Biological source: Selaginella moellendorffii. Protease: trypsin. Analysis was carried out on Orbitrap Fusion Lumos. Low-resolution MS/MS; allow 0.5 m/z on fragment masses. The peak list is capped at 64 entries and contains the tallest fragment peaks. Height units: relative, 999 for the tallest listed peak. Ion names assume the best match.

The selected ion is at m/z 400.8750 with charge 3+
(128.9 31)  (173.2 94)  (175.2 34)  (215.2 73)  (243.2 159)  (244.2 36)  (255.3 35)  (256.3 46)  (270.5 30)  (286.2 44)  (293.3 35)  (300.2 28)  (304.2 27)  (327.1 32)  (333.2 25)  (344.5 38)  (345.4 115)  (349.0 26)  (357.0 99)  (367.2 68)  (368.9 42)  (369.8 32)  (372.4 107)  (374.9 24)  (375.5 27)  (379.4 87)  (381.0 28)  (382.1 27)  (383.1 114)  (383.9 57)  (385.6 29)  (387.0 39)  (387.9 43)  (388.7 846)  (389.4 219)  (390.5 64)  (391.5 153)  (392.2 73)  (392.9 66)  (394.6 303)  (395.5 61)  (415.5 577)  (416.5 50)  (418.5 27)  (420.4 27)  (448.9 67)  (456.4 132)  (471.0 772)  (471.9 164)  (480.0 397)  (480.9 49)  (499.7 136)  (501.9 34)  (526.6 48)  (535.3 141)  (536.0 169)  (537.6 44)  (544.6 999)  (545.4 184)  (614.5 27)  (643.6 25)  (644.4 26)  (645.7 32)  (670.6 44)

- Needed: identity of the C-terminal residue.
  Lysine, K.

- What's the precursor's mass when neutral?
  1199.603 Da, where the mass equals 3 times (m/z − 1.00728).

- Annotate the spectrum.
  y8(2+) = 415.5, y9(2+) = 480.0, y10(2+) = 544.6, b2 = 243.2, b3 = 372.4, y10-H2O(2+) = 535.3, a2 = 215.2

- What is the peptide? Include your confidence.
  IEEPGKEEAAK
Chance of being right: 95%

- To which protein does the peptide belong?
  CRAL-TRIO domain-containing protein (SELMODRAFT_91570, D8RE23), residues 25 to 35 (shared; other genes: 1).